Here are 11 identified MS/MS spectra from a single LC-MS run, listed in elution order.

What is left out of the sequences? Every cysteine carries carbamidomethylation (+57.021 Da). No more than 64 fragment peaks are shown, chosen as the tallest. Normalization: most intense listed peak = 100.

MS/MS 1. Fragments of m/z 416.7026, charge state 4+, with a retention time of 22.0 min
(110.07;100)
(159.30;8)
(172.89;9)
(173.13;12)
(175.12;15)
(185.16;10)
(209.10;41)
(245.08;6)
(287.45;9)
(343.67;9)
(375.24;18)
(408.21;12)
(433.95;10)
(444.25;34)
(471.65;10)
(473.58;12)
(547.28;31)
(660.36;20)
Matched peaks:
| m/z | ion |
|---|---|
| 175.12 | y1 |
| 375.24 | y3 |
| 547.28 | y5 |
| 660.36 | y6 |
| 209.10 | b2 |
| 110.07 | immonium H |
Proposed peptide: AHDEQNTAHIGDTVR
Conf.: 90%
Calculated monoisotopic mass: 1662.7710 Da
From protein: Small ribosomal subunit protein uS17 (rpsQ, A0AA87TFT2)
Observed mass: 1662.781 Da

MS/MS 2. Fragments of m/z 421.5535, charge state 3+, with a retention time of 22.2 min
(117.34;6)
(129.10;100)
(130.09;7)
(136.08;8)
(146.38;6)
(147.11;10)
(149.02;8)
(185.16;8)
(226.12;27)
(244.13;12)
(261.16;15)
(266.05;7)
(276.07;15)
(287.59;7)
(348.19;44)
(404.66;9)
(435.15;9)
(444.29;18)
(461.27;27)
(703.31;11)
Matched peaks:
| m/z | ion |
|---|---|
| 147.11 | y1 |
| 261.16 | y2 |
| 348.19 | y3 |
| 461.27 | y4 |
| 703.31 | b6 |
| 129.10 | y1-H2O |
| 130.09 | y1-NH3 |
| 244.13 | y2-NH3 |
Proposed peptide: VKDCEAVLSNK
Conf.: 99%
Calculated monoisotopic mass: 1261.6336 Da
From protein: Glycerate dehydrogenase (HMPREF9195_02296, A0AA87TE26)
Observed mass: 1261.639 Da

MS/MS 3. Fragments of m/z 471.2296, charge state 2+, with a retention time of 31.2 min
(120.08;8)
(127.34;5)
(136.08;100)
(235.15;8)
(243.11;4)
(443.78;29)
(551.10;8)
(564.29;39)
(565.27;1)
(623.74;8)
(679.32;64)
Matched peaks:
| m/z | ion |
|---|---|
| 564.29 | y4 |
| 679.32 | y5 |
| 235.15 | a2 |
| 243.11 | internal NQ |
| 120.08 | immonium F |
| 136.08 | immonium Y |
Proposed peptide: VYDFNQR
Conf.: 90%
Calculated monoisotopic mass: 940.4403 Da
From protein: N-acetyltransferase domain-containing protein (HMPREF9195_00130, A0AA87TG12)
Observed mass: 940.445 Da

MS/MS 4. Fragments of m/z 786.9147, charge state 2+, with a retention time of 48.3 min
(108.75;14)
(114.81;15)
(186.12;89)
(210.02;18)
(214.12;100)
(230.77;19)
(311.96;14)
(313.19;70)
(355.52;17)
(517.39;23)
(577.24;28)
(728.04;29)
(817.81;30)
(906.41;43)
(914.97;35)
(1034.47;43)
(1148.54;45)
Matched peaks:
| m/z | ion |
|---|---|
| 906.41 | y9 |
| 1034.47 | y11 |
| 214.12 | b2 |
| 313.19 | b3 |
| 186.12 | a2 |
Proposed peptide: NVVILGAGNTAMDAAR
Conf.: 90%
Calculated monoisotopic mass: 1571.8090 Da
From protein: 4Fe-4S ferredoxin-type domain-containing protein (HMPREF9195_02062, A0AA87TFS3)
Observed mass: 1571.815 Da

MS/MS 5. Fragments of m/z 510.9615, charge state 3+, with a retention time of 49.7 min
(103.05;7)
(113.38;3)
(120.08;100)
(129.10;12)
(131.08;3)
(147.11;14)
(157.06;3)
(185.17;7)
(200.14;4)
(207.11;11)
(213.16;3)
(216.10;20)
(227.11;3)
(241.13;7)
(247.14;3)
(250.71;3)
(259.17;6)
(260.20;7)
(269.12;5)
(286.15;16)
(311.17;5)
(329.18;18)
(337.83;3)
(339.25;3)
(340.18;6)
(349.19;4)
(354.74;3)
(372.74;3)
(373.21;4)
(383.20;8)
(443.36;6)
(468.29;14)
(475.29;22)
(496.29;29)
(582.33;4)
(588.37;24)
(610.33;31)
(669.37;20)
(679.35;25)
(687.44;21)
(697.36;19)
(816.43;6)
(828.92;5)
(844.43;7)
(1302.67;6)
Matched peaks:
| m/z | ion |
|---|---|
| 147.11 | y1 |
| 260.20 | y2 |
| 475.29 | y4 |
| 588.37 | y5 |
| 687.44 | y6 |
| 286.15 | b2 |
| 383.20 | b3 |
| 496.29 | b4 |
| 610.33 | b5 |
| 697.36 | b6 |
| 349.19 | b6 2+ |
| 844.43 | b7 |
| 129.10 | y1-H2O |
| 269.12 | b2-NH3 |
| 679.35 | b6-H2O |
| 340.18 | b6-H2O 2+ |
| 468.29 | a4 |
| 582.33 | a5 |
| 669.37 | a6 |
| 816.43 | a7 |
| 185.17 | internal VI-CO |
| 213.16 | internal VI |
| 216.10 | internal TN |
| 247.14 | internal FV |
| 311.17 | internal ITN-H2O |
| 329.18 | internal ITN |
| 120.08 | immonium F |
Proposed peptide: REPLNSFVITNIK
Conf.: 99%
Calculated monoisotopic mass: 1529.8566 Da
From protein: Sodium pump decarboxylase, gamma subunit (HMPREF9195_01428, A0AA87NQB4)
Observed mass: 1529.863 Da

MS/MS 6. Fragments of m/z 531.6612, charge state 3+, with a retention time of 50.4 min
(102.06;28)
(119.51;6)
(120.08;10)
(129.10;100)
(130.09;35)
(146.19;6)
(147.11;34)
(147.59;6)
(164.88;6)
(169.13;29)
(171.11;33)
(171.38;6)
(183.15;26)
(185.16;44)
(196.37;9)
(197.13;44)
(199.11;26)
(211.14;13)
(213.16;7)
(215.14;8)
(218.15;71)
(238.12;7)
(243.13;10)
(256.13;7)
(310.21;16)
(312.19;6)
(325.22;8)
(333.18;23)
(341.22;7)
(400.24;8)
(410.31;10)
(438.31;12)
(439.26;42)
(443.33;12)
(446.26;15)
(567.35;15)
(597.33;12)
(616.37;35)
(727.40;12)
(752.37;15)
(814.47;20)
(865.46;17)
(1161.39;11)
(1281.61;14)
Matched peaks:
| m/z | ion |
|---|---|
| 147.11 | y1 |
| 218.15 | y2 |
| 333.18 | y3 |
| 446.26 | y4 |
| 616.37 | y6 |
| 814.47 | y8 |
| 213.16 | b2 |
| 438.31 | b4 |
| 129.10 | y1-H2O |
| 130.09 | y1-NH3 |
| 211.14 | b4-NH3 2+ |
| 185.16 | a2 |
| 410.31 | a4 |
| 238.12 | internal PTG-H2O |
| 256.13 | internal PTG |
| 310.21 | internal PVL |
| 439.26 | internal PVLE |
| 597.33 | internal PTGLLD |
| 102.06 | immonium E |
Proposed peptide: IVKPVLEPTGLLDAK
Conf.: 99%
Calculated monoisotopic mass: 1591.9549 Da
From protein: S-adenosylmethionine synthase (metK, A0AA87NRU6)
Observed mass: 1591.962 Da

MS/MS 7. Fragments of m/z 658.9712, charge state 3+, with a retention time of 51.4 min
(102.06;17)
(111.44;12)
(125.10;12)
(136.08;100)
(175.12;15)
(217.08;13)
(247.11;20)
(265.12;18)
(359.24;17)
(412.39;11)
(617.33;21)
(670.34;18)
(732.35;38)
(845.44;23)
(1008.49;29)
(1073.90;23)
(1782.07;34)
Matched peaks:
| m/z | ion |
|---|---|
| 175.12 | y1 |
| 359.24 | y3 |
| 617.33 | y5 |
| 732.35 | y6 |
| 845.44 | y7 |
| 1008.49 | y8 |
| 102.06 | a1 |
| 265.12 | a2 |
| 217.08 | internal SE |
| 136.08 | immonium Y |
Proposed peptide: EYSETTQQYIDEEIAR
Conf.: 90%
Calculated monoisotopic mass: 1973.8854 Da
From protein: ATP-dependent zinc metalloprotease FtsH (ftsH, A0AA87TEG4)
Observed mass: 1973.892 Da

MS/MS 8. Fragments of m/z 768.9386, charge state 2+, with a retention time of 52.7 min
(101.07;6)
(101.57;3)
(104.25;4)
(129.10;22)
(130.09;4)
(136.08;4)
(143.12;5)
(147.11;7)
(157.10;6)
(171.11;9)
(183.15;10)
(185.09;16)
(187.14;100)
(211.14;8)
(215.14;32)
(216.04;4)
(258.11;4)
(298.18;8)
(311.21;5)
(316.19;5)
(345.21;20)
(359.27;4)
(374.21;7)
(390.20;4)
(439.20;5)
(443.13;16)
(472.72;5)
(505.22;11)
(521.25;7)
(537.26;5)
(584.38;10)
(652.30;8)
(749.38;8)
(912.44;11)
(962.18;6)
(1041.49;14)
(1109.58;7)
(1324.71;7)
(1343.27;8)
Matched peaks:
| m/z | ion |
|---|---|
| 147.11 | y1 |
| 359.27 | y3 |
| 584.38 | y6 |
| 171.11 | b2 |
| 129.10 | y1-H2O |
| 130.09 | y1-NH3 |
| 143.12 | a2 |
| 101.07 | immonium Q |
Proposed peptide: GLILEQDPSPGAIVK
Conf.: 90%
Calculated monoisotopic mass: 1535.8559 Da
From protein: PASTA domain-containing protein (HMPREF9195_02213, A0AA87NNZ9)
Observed mass: 1535.863 Da

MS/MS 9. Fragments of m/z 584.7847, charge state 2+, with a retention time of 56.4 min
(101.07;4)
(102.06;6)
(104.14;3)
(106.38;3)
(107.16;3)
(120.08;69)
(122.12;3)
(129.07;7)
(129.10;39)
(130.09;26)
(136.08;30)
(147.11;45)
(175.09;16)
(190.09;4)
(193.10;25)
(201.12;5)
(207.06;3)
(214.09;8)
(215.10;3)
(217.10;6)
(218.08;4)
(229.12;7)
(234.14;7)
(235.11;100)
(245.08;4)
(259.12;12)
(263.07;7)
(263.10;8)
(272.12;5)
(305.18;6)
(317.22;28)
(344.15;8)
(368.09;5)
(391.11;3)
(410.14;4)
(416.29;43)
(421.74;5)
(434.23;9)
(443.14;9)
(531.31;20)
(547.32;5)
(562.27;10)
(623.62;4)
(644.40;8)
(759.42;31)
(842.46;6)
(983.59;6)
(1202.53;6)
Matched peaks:
| m/z | ion |
|---|---|
| 147.11 | y1 |
| 317.22 | y3 |
| 416.29 | y4 |
| 531.31 | y5 |
| 644.40 | y6 |
| 759.42 | y7 |
| 263.10 | b2 |
| 410.14 | b3 |
| 129.10 | y1-H2O |
| 130.09 | y1-NH3 |
| 842.46 | y8-CH4SO |
| 235.11 | a2 |
| 201.12 | internal DL-CO |
| 215.10 | internal DV |
| 229.12 | internal DL |
| 263.07 | internal M[Oxidation]D |
| 272.12 | internal DVG |
| 344.15 | internal DLD |
| 120.08 | immonium F |
Proposed peptide: DFM[Oxidation]DLDVGLK
Conf.: 99%
Calculated monoisotopic mass: 1167.5482 Da
From protein: Major surface protein (HMPREF9195_00983, A0AA87NTL4)
Observed mass: 1167.555 Da

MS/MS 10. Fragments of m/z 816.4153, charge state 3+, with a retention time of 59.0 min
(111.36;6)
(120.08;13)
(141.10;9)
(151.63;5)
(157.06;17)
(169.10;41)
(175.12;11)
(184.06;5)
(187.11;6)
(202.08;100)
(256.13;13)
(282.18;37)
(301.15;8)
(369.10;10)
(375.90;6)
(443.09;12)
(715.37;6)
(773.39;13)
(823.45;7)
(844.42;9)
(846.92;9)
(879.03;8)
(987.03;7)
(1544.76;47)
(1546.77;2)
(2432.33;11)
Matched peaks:
| m/z | ion |
|---|---|
| 175.12 | y1 |
| 715.37 | y6 |
| 844.42 | y7 |
| 1544.76 | y13 |
| 987.03 | y17 2+ |
| 202.08 | b2 |
| 301.15 | b3 |
| 141.10 | internal PA-CO |
| 169.10 | internal PA |
| 187.11 | internal VS |
| 256.13 | internal SPA |
| 282.18 | internal PAL |
| 120.08 | immonium F |
Proposed peptide: SNVSSPALFPDVFNKENTPIDR
Conf.: 90%
Calculated monoisotopic mass: 2446.2129 Da
From protein: BIG2 domain-containing protein (HMPREF9195_00010, A0AA87TFW0)
Observed mass: 2446.224 Da

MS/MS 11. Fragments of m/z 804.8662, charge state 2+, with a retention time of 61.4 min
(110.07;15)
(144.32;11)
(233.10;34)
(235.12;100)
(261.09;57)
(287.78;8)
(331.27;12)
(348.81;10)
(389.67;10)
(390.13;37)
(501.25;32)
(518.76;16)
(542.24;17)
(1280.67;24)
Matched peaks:
| m/z | ion |
|---|---|
| 501.25 | y4 |
| 261.09 | b2 |
| 390.13 | b3 |
| 233.10 | a2 |
| 235.12 | internal PH |
| 110.07 | immonium H |
Proposed peptide: MEEVIQCAFPHTF
Conf.: 90%
Calculated monoisotopic mass: 1607.7112 Da
From protein: Lon protease (lon, A0AA87NS96)
Observed mass: 1607.718 Da

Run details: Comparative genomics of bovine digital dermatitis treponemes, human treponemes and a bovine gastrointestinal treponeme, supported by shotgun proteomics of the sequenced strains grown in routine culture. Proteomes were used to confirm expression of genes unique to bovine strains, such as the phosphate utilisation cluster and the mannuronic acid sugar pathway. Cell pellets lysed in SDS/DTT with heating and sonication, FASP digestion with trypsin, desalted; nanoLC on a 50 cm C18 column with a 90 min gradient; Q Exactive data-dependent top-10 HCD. The sample: material: cell pellet. The digesting enzyme was trypsin. Instrument used: Q Exactive.